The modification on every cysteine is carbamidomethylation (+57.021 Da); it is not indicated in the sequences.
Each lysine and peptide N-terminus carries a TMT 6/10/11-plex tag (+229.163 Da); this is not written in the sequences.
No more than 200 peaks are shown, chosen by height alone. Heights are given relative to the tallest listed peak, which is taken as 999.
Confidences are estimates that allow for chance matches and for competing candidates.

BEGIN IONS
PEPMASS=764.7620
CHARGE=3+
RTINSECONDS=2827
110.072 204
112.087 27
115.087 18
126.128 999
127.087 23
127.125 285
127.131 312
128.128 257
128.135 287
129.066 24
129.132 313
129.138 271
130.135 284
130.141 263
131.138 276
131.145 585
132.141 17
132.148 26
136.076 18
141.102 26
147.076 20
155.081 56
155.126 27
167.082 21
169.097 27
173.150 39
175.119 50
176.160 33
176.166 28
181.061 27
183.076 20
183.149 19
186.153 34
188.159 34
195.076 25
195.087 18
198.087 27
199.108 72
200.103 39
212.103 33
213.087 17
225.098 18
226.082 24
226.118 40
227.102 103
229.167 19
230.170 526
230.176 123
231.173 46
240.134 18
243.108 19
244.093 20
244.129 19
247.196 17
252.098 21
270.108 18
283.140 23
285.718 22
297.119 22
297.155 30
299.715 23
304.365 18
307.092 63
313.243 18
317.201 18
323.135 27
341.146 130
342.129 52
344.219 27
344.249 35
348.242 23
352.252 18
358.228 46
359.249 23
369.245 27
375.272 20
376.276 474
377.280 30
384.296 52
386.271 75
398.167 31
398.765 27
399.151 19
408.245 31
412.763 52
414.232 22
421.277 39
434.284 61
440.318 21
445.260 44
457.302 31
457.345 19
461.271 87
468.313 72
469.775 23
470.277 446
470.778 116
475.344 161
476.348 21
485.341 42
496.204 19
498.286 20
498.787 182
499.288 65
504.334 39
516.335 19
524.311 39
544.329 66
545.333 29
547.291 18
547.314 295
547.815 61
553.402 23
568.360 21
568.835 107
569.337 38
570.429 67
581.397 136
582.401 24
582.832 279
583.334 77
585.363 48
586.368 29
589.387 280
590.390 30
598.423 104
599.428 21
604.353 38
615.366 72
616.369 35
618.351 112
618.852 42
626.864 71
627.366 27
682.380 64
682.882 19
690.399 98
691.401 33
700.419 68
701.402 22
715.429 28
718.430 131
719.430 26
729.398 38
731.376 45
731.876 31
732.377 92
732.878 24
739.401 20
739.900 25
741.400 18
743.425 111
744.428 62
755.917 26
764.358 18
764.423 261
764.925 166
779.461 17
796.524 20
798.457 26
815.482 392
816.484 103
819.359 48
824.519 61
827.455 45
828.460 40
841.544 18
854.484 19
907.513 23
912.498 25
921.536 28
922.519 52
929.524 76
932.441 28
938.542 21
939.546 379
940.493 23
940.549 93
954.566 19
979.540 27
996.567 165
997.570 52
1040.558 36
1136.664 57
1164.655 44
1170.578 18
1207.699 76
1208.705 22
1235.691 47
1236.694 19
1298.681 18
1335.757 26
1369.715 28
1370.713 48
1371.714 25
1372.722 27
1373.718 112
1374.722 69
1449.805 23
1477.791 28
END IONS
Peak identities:
- 376.276: y1 +K
- 475.344: y2 +V
- 589.387: y3 +N
- 718.430: y4 +E
- 815.482: y5 +P
- 408.245: y5++
- 929.524: y6 +N
- 386.271: b1 +R
- 485.341: b2 +V
- 598.423: b3 +I
- 299.715: b3++
- 348.242: b4++ +P
- 824.519: b5 +E
- 412.763: b5++
- 939.546: b6 +D
- 470.277: b6++
- 996.567: b7 +G
- 498.787: b7++
- 547.314: b8++ +P
- 1164.655: b9 +A
- 582.832: b9++
- 1235.691: b10 +A
- 618.351: b10++
- 682.380: b11++ +Q
- 1477.791: b12 +N
- 739.401: b12++
- 359.249: y1-NH3
- 700.419: y4-H2O
- 701.402: y4-NH3
- 798.457: y5-NH3
- 912.498: y6-NH3
- 1040.558: y7-NH3
- 468.313: b2-NH3
- 581.397: b3-NH3
- 921.536: b6-H2O
- 922.519: b6-NH3
- 461.271: b6-H2O++
- 979.540: b7-NH3
- 457.345: a2
- 570.429: a3
- 796.524: a5
- 1136.664: a9
- 1207.699: a10
- 1449.805: a12
- 127.087: internal GP-CO
- 141.102: internal PA-CO
- 155.081: internal GP
- 169.097: internal PA
- 199.108: internal PE-CO
- 200.103: internal AQ
- 212.103: internal NP
- 226.082: internal EN-H2O
- 226.118: internal GPA
- 227.102: internal PE
- 240.134: internal PAA
- 243.108: internal QN
- 244.093: internal EN
- 270.108: internal DGP
- 297.155: internal GPAA
- 323.135: internal NPE-H2O
- 341.146: internal NPE
- 342.129: internal PED
- 399.151: internal PEDG
- 496.204: internal PEDGP
- 112.087: Imm-R-NH3
- 230.170: intact tag
- 126.128: reporter
- 127.125: reporter
- 127.131: reporter
- 128.128: reporter
- 128.135: reporter
- 129.132: reporter
- 129.138: reporter
- 130.135: reporter
- 130.141: reporter
- 131.138: reporter
- 131.145: reporter
- 132.141: reporter iso1
- 132.148: reporter iso1
- 231.173: intact tag iso1
- 377.280: y1 iso1
- 470.778: b6++ iso1
- 476.348: y2 iso1
- 499.288: b7++ iso1
- 547.815: b8++ iso1
- 582.401: b3-NH3 iso1
- 583.334: b9++ iso1
- 590.390: y3 iso1
- 599.428: b3 iso1
- 618.852: b10++ iso1
- 682.882: b11++ iso1
- 719.430: y4 iso1
- 739.900: b12++ iso1
- 816.484: y5 iso1
- 940.549: b6 iso1
- 997.570: b7 iso1
- 1208.705: a10 iso1
- 1236.694: b10 iso1
Top candidate: RVIPEDGPAAQNPENVK, 99%
Mods: only the fixed ones | Elemental formula: C94[13C]8H168N26[15N]2O31 | Theoretical neutral mass: 2291.2639 Da | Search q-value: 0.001 | Protein match: 2-oxoglutarate dehydrogenase complex component E1 (OGDH, Q02218) | Protein's organism: Homo sapiens | Measured neutral mass: 2291.264 Da | Cleavage: one end was not made by the enzyme | Order taken from the database: none

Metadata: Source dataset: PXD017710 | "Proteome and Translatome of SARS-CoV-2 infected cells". Taxon: Homo sapiens. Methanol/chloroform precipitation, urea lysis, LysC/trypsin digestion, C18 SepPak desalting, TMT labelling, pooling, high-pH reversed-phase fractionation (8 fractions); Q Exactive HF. The sample: run type: fraction series; material: cells; fraction: 3. Proteolytic enzyme: trypsin. Acquisition: HCD on Q Exactive HF.